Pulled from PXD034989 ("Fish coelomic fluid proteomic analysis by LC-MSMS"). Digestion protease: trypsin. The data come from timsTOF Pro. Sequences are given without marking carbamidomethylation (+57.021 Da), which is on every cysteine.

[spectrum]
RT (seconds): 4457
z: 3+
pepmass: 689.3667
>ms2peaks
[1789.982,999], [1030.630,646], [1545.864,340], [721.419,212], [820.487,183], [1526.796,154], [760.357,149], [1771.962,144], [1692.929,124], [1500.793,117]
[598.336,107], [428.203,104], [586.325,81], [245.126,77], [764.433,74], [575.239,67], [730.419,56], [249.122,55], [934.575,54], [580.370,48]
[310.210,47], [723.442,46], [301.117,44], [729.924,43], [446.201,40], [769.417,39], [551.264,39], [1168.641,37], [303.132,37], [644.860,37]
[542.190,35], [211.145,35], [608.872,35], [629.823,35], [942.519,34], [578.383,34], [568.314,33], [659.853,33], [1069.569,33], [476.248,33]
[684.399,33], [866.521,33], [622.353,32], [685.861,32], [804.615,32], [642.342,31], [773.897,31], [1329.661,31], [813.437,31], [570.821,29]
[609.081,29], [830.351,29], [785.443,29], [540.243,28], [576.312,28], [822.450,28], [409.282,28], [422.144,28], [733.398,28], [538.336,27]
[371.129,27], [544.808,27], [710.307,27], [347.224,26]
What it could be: {"FEPFSNEGKPLVVQFTVK": "99%"}
Mods: none
Elemental formula: C98H148N22O27
Calculated mass: 2065.0884 Da
Error: -4.9 ppm
Share of listed intensity explained: 61%
Residues whose order the peaks leave open: F1-E2, N6-K9, P10-L11, Q14-F15, T16-K18
Peaks accounted for: 211.145 [PL internal]; 245.126 [PF internal]; 249.122 [a2]; 310.210 [PLV internal]; 347.224 [y3]; 409.282 [PLVV internal]; 446.201 [PFSN internal]; 476.248 [VQFT internal]; 622.353 [y5]; 721.419 [y6]; 729.924 [y13^2+]; 730.419 [y13^2+ M+1]; 764.433 [y14-H2O^2+]; 820.487 [y7]; 1030.630 [y9]; 1545.864 [y14]; 1692.929 [y15]; 1771.962 [y16-H2O]; 1789.982 [y16]